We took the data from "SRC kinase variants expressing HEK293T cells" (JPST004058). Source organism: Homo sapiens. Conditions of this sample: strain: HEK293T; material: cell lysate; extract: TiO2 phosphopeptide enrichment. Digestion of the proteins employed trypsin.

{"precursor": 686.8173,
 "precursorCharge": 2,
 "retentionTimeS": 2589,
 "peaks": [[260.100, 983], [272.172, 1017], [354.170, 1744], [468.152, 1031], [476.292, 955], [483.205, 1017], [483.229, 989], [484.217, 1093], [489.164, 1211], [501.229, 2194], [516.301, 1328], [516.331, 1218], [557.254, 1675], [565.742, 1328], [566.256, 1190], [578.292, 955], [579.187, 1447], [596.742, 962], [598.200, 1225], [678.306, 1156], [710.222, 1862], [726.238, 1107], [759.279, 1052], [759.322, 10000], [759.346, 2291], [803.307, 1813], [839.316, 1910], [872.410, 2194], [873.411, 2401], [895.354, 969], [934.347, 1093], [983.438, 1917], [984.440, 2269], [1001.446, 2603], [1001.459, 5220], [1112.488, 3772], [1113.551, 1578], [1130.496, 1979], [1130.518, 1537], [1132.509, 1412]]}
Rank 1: ELEEIY(ph)MLPR
Confidence: 99%
Bonds covered: 6 of 9
Stretches of unproven order: E1-L2, M7-L8, P9-R10
Labelled peaks: 272.172 = y2; 354.170 = b3-H2O; 483.205 = b4-H2O; 501.229 = b4; 516.301 = y4; 565.742 = y8 2+; 678.306 = parent-NH3 2+; 759.322 = y5; 839.316 = b6-H2O; 872.410 = y6; 873.411 = y6 isotope; 983.438 = y7-H2O; 984.440 = y7-NH3; 1001.459 = y7; 1112.488 = y8-H2O; 1130.496 = y8